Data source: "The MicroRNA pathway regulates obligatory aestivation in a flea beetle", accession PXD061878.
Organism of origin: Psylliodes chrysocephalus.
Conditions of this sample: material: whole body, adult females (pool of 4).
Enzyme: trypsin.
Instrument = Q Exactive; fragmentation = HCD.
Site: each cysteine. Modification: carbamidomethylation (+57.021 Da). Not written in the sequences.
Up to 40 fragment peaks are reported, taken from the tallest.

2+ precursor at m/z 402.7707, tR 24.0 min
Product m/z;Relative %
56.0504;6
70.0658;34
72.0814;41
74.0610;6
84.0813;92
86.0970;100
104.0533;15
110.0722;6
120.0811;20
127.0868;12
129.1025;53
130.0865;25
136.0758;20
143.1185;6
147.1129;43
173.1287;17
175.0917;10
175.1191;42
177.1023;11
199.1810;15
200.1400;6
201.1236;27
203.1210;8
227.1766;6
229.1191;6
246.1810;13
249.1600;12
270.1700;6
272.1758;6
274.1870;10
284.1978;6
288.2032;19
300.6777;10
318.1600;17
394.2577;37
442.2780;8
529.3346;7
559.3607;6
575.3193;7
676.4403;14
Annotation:
y1 147.1129
y2 246.1810
y6 676.4403
b5 559.3607
y1-H2O 129.1025
y1-NH3 130.0865
precursor-NH3 2+ 394.2577
internal GLI 284.1978
immonium V 72.0814
immonium K-NH3 84.0813
immonium L/I 86.0970
immonium F 120.0811
Candidate peptides:
1. KGLIFVK (prob. 0.85)
Elemental formula: C40H69N9O8 | Monoisotopic mass: 803.5269 Da | Precursor mass error: -0.1 ppm | Matched intensity: 56% | Bonds covered: 3 of 6 | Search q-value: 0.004 | Source protein: Uncharacterized protein (PSYICH_LOCUS14928, A0A9P0GMS7) | Residues: 2052-2058 | Neutral mass: 803.527 Da